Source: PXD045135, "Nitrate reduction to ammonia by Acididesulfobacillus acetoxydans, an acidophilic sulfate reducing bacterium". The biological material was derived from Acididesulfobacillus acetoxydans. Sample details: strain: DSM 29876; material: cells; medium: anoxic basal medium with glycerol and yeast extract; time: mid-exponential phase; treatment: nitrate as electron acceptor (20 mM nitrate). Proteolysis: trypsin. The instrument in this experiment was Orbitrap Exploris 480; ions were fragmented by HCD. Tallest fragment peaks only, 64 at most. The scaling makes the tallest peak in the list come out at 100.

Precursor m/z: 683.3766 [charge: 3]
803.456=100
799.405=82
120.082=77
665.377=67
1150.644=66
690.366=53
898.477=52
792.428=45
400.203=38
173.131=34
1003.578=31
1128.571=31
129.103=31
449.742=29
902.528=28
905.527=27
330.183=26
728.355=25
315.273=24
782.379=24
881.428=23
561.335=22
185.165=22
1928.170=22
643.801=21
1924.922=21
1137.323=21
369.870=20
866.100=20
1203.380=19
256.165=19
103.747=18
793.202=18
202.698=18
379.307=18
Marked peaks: 803.456 [y7] | 799.405 [b8] | 120.082 [F immonium] | 1150.644 [y10] | 690.366 [y6] | 898.477 [b9] | 400.203 [b8^2+] | 1003.578 [y9] | 1128.571 [b11-H2O] | 129.103 [y1-H2O] | 449.742 [b9^2+] | 902.528 [y8] | 728.355 [b7] | 782.379 [b8-NH3] | 881.428 [b9-NH3] | 561.335 [y5]
What it could be:
#1 DAEKAVNAVFTVIEETLAK: 90%
Error: +11.8 ppm
Matched intensity: 60%
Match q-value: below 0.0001
Protein match: Bacterial DNA-binding protein (DEACI_0534, A0A8S0X396)
Position in protein: 20-38
Measured neutral mass: 2047.108 Da
Residues whose order the peaks leave open: D1-N7, E15-K19